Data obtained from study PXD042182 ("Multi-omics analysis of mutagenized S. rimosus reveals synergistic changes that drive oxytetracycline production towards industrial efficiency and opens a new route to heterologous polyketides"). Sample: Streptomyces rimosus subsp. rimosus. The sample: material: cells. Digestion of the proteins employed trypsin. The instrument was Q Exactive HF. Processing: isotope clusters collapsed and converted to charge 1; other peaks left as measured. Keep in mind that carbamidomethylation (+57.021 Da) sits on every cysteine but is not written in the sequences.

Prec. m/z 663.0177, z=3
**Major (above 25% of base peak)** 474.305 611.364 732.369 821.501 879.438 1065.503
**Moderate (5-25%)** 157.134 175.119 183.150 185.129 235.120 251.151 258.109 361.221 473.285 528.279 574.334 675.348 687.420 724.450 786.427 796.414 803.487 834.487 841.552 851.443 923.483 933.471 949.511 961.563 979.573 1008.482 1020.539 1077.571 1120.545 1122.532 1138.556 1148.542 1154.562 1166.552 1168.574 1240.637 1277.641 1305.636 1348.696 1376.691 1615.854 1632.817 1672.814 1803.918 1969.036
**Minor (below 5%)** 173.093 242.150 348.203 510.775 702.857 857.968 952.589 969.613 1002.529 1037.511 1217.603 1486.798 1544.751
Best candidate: LREEFGFEGTPIHISVR
Match probability: 0.99
Monoisotopic mass: 1986.0323 Da | Backbone bonds with an ion: 12 of 16 | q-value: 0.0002 | Species: Streptomyces rimosus | Precursor neutral mass: 1986.031 Da
Peak labels: 175.12 -> y_1, 251.15 -> internal-IH, 348.20 -> internal-PIH, 361.22 -> y_3, 474.31 -> y_4, 528.28 -> b_4, 611.36 -> y_5, 675.35 -> b_5, 724.45 -> y_6, 732.37 -> b_6, 803.49 -> y_7-H2O, 821.50 -> y_7, 851.44 -> a_7, 879.44 -> b_7, 961.56 -> y_9-H2O, 979.57 -> y_9, 1008.48 -> b_8, 1037.51 -> a_9, 1065.50 -> b_9, 1138.56 -> a_10, 1148.54 -> b_10-H2O, 1166.55 -> b_10, 1348.70 -> a_12, 1376.69 -> b_12